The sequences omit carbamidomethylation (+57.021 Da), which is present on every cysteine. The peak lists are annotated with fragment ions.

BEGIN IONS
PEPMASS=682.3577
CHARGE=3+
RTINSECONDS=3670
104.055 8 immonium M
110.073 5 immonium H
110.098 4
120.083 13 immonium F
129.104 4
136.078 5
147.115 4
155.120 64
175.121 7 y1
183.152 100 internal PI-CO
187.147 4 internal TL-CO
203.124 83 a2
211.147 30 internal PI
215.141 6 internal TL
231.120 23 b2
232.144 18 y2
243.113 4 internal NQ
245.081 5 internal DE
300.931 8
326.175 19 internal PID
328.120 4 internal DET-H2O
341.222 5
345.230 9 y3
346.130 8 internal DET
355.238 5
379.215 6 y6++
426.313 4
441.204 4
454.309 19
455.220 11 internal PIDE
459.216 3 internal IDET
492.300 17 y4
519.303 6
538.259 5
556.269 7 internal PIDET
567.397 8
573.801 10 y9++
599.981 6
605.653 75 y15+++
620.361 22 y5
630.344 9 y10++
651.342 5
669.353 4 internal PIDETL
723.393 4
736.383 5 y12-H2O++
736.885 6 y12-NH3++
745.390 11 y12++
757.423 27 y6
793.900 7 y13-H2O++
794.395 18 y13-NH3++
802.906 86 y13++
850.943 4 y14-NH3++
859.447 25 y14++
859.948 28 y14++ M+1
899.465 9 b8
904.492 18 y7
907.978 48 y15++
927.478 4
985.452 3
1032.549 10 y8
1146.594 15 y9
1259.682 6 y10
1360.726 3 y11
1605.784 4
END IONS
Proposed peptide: VMPIDETLNQFHQFLGR [99%]
Mods: none | Explained intensity: 83% | Backbone bonds with an ion: 15 of 16 | Organism: Brochothrix thermosphacta | Measured neutral mass: 2044.051 Da | Order not fixed by the main ion series: V1-M2

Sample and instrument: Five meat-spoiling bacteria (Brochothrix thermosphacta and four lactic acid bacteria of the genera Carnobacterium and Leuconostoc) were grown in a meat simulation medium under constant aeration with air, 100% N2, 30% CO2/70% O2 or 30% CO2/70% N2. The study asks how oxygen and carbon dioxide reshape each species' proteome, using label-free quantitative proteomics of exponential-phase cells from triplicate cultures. Recorded for this sample: material: bacterial cells; medium: meat simulation medium; time: exponential growth phase. Protein digestion was performed with trypsin. Spectra were acquired by HCD fragmentation; the instrument was Q Exactive HF-X.